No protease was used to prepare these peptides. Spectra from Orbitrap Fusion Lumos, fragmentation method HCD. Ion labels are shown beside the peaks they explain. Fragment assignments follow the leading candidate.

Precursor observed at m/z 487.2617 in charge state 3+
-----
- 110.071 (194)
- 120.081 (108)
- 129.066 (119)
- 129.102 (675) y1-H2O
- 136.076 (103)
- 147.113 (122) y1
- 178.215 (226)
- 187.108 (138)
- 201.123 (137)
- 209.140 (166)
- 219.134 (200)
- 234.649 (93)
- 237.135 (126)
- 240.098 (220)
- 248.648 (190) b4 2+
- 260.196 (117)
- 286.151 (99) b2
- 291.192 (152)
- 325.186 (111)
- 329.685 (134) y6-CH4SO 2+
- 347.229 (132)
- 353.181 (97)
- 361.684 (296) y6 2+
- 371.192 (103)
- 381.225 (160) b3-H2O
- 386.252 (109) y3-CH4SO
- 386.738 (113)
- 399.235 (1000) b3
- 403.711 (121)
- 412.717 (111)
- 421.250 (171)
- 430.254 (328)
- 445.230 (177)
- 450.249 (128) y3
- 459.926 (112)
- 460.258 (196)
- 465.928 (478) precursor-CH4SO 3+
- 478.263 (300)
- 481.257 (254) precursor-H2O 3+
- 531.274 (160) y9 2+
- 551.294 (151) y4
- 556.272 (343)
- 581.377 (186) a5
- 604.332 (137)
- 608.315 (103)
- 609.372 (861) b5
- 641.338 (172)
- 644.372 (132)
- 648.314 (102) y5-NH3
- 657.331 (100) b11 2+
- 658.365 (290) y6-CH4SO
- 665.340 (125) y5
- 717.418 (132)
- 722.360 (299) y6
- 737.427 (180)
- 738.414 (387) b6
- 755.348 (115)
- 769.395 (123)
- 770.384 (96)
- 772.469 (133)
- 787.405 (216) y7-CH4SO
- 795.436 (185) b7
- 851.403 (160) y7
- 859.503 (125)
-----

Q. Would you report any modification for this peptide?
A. Affirmative: oxidation on M10.

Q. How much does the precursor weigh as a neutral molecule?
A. That works out to 1458.763 Da: (m/z − 1.00728) × 3.

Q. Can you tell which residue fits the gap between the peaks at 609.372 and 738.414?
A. The residue matching the gap of 129.042 is glutamate (E), residue mass 129.043.

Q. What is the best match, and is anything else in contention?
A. ERLPLEGNTM[Oxidation]RK
Match confidence: confident, 98%
Other possibilities: n/a

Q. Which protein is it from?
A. Nidogen-1 (NID1, P14543), residues 955 to 966.

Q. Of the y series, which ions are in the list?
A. y1, y3, y4, y5, y6, y7 and y9.

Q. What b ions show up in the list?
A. b2, b3, b4, b5, b6, b7 and b11.

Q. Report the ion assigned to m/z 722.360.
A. For m/z 722.360, the assignment is y6: the last 6 residues (GNTMRK), charge 1+.